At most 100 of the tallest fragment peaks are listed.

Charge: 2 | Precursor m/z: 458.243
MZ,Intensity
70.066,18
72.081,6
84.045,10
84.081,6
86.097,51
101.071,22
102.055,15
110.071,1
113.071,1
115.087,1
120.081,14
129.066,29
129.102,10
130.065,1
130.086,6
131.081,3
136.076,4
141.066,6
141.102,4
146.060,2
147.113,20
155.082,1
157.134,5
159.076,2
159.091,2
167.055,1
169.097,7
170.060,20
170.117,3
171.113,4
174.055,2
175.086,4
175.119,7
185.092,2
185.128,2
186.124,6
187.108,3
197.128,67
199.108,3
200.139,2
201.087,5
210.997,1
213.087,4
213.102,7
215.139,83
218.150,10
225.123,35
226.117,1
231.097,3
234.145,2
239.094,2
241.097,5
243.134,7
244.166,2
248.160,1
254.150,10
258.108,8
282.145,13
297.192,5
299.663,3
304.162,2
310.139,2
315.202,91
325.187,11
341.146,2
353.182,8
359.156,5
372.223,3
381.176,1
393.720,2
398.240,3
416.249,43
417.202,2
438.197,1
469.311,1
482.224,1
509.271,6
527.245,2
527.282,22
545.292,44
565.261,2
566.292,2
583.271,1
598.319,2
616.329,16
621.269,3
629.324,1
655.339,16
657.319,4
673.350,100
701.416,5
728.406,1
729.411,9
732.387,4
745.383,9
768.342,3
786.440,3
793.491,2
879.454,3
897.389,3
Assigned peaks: y1 +K 147.113, y2 +A 218.150, y3 +P 315.202, y4 +T 416.249, y5 +E 545.292, y6 +A 616.329, y7 +G 673.350, y8 +L 786.440, y8++ 393.720, b2 +EL 243.134, y1-H2O 129.102, y1-NH3 130.086, y2-H2O 200.139, y3-H2O 297.192, y4-H2O 398.240, y5-H2O 527.282, y6-H2O 598.319, y6-H2O++ 299.663, y7-H2O 655.339, b2-H2O 225.123, b3-H2O 282.145, b4-H2O 353.182, b5-H2O 482.224, b6-H2O 583.271, a1 102.055, a2 215.139, GA-CO internal 101.071, GA internal 129.066, PA-CO internal 141.102, PA internal 169.097, LG internal 171.113, TP internal 199.108, AE internal 201.087, ET-H2O internal 213.087, ET internal 231.097, GAE internal 258.108, GAET internal 359.156, Imm-P 70.066, Imm-E-H2O 84.045, Imm-K-NH3 84.081, Imm-L/I 86.097
Suggested sequence: ELGAETPAK
Reliability: 99%
Theoretical neutral mass: 914.4709 Da
Share of listed intensity explained: 72%
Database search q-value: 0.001

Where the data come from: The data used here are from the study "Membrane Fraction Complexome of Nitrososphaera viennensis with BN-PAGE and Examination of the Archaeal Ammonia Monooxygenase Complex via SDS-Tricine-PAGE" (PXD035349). The sample derives from Nitrososphaera viennensis EN76. The sample: strain: EN76; material: membrane fraction; medium: freshwater medium with ammonium chloride and pyruvate; setting: continuous bioreactor culture; extract: n-dodecyl-beta-D-maltoside solubilised membrane proteins, gel bands. Proteins were cut into peptides with trypsin. Instrument used: Q Exactive HF. Charge deconvolution was applied to those fragments whose charge was readable.